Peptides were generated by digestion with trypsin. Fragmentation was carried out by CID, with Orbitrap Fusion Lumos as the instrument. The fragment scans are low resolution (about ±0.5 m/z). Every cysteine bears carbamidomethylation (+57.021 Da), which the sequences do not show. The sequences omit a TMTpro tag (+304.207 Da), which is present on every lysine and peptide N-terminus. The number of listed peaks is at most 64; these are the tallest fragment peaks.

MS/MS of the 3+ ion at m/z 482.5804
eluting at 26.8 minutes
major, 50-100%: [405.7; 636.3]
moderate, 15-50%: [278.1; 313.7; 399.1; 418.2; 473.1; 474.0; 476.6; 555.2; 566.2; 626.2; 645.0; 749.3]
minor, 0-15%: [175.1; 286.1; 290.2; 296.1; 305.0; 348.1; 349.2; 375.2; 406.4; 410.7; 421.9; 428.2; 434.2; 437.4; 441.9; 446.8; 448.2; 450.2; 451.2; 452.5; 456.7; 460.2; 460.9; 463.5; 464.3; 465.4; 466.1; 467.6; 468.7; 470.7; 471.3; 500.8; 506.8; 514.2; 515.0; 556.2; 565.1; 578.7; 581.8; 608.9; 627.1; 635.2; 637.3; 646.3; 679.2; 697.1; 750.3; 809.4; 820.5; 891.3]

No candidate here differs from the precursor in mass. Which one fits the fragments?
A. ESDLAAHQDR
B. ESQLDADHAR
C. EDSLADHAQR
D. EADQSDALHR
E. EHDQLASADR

Selected: A, ESDLAAHQDR.

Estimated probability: 99%
Peak annotations: 175.1 [y1], 290.2 [y2], 418.2 [y3], 555.2 [y4], 278.1 [y4(2+)], 626.2 [y5], 313.7 [y5(2+)], 697.1 [y6], 349.2 [y6(2+)], 405.7 [y7(2+)], 506.8 [y9(2+)], 434.2 [b1], 749.3 [b4], 820.5 [b5], 410.7 [b5(2+)], 891.3 [b6], 578.7 [b8(2+)], 679.2 [y6-18], 636.3 [b3 or b9(2+)], 476.6 [precursor-18(3+)], 556.2 [y4 isotope], 627.1 [y5 isotope], 750.3 [b4 isotope]